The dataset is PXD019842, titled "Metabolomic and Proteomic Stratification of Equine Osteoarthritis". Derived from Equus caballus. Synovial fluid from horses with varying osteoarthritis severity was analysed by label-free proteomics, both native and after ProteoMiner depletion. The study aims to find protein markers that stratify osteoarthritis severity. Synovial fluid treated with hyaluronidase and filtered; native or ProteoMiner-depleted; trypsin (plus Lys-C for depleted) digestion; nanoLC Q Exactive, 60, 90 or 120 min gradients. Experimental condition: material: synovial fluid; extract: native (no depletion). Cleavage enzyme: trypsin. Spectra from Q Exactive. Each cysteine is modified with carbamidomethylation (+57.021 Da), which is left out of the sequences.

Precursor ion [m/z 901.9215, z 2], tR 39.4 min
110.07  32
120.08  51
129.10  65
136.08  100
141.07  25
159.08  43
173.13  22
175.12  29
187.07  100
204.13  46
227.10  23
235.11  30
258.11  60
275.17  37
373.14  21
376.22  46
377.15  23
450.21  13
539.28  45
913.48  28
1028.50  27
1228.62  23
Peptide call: GEADAMSLDGGFIYTAGK
ID confidence: confident
Also possible: -
Monoisotopic mass: 1801.8193 Da
Precursor mass error: +5.1 ppm
Organism: Equus caballus
Measured neutral mass: 1801.828 Da
Order not fixed by the main ion series: G1-E2, A5-M6, S7-L8, G10-I13, G17-K18
Peak labels:
110.07  32 none
120.08  51 immonium F
129.10  65 y(1)-H2O
136.08  100 immonium Y
141.07  25 none
159.08  43 a(2)
173.13  22 none
175.12  29 none
187.07  100 b(2)
204.13  46 y(2)
227.10  23 none
235.11  30 none
258.11  60 b(3)
275.17  37 y(3)
373.14  21 b(4)
376.22  46 y(4)
377.15  23 int DGGF
450.21  13 none
539.28  45 y(5)
913.48  28 y(9)
1028.50  27 y(10)
1228.62  23 y(12)